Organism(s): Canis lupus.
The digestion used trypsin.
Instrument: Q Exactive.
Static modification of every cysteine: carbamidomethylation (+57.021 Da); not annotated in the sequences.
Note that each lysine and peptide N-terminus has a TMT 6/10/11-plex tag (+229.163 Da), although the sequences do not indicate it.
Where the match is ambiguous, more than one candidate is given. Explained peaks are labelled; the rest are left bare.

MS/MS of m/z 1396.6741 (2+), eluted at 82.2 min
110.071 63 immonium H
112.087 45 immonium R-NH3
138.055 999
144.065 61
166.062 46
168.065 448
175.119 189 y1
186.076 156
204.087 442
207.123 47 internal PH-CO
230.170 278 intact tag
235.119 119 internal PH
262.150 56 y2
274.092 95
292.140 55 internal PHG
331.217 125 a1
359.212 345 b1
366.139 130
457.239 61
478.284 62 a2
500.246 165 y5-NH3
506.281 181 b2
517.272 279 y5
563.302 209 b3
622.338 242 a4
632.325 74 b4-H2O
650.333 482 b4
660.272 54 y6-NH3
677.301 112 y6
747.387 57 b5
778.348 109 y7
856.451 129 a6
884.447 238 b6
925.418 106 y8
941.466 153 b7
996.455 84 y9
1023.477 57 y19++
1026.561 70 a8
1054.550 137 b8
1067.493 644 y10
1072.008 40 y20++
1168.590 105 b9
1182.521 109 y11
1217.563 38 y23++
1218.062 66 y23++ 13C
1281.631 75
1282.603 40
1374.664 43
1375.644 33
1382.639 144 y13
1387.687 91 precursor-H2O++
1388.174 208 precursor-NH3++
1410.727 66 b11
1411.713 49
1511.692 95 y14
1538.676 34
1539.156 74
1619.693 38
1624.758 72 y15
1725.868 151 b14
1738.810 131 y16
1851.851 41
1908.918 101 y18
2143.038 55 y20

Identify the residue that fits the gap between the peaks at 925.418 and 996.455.
With a residue mass of 71.037, alanine (A) matches the gap of 71.037.

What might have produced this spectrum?
EFGSPHGINLETVDAAFTCPGTSR [99%]

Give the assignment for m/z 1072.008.
The identity of the m/z 1072.008 peak is y20++: the last 20 residues (PHGINLETVDAAFTCPGTSR), charge 2+.

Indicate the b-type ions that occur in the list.
b1, b2, b3, b4, b5, b6, b7, b8, b9, b11 and b14.

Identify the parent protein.
Hemopexin (HPX, A0A8C0T7L3), residues 344 to 367 (not unique: other genes encoding it, 1).